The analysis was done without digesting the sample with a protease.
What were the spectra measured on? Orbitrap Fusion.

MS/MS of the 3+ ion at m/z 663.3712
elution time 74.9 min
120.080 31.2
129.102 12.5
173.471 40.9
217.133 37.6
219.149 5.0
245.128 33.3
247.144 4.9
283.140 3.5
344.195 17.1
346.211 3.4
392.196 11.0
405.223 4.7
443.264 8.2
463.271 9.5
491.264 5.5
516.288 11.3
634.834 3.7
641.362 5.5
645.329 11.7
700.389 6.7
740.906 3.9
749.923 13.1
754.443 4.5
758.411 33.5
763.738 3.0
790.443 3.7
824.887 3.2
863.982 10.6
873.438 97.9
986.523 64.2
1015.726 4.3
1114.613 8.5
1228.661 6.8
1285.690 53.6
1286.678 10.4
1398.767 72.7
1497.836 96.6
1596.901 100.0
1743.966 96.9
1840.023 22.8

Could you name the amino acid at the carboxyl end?
V, that is, valine.

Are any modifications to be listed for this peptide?
No modifications to list.

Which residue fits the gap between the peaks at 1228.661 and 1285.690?
The gap is 57.029, which matches glycine (G), residue mass 57.021.

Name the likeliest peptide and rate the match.
FPFVVLGNKIDLENRQV
Certainty: near certain, 99%

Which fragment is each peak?
y4 (516.29); y5 (645.33); y6 (758.41); y7 (873.44); y8 (986.52); y9 (1114.61); y10 (1228.66); y11 (1285.69); y12 (1398.77); y13 (1497.84); y14 (1596.90); y15 (1743.97); b2 (245.13); b3 (392.20); b4 (491.26); y11-NH3++ (634.83); y13-NH3++ (740.91); y14-NH3++ (790.44); y15-NH3++ (863.98); a2 (217.13); a4 (463.27); FV-CO internal (219.15); FV internal (247.14); PFV internal (344.20); FVV internal (346.21); PFVV internal (443.26); immonium F (120.08)